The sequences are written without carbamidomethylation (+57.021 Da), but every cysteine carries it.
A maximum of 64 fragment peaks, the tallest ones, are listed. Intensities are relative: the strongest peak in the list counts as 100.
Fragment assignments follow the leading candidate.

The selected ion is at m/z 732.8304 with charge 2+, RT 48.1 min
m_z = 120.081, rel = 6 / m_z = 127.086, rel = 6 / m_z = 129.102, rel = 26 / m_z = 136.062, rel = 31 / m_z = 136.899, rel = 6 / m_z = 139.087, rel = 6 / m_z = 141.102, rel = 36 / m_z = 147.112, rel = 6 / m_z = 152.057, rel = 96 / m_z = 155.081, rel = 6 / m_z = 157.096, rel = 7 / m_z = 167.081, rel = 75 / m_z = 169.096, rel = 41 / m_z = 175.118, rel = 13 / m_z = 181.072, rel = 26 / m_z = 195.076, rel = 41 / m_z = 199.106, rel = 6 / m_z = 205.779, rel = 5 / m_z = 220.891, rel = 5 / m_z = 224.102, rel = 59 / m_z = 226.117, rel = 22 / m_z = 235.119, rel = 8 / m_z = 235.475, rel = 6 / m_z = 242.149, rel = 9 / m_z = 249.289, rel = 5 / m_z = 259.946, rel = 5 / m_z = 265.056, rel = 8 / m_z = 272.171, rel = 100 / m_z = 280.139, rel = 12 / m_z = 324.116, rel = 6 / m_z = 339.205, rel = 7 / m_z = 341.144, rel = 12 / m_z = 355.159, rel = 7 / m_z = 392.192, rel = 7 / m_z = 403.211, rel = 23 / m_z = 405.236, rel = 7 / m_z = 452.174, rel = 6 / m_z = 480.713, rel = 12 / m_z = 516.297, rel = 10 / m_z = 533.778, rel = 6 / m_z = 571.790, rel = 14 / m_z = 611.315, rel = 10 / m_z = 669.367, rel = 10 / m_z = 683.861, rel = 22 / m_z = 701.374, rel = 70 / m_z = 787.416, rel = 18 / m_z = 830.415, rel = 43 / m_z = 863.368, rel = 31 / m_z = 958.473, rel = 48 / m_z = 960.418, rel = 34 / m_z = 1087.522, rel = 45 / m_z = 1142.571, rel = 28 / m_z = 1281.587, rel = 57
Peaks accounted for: y1+ (175.118), y2+ (272.171), internal-PEQ (355.159), y3+ (403.211), y4+ (516.297), y6+ (701.374), y7+ (830.415), y8+ (958.473), y9+ (1087.522)
Proposed peptide: LS[+79.9663]PEQEGQLMPR
Certainty: 0.99
Modifications: phosphorylation on S2
Chemical formula: C58H98N17O23PS
Monoisotopic mass: 1463.6480 Da
Precursor error: -1.2 ppm
Intensity explained: 30%
Protein's organism: Homo sapiens
Measured neutral mass: 1463.646 Da
Residues the ladder does not order: L1-P3, G7-Q8

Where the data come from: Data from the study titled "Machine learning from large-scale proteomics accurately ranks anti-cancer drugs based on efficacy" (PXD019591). The sample is from Homo sapiens. Experimental condition: material: cancer cell line. For digestion, trypsin was used. These spectra were measured on Q Exactive Plus.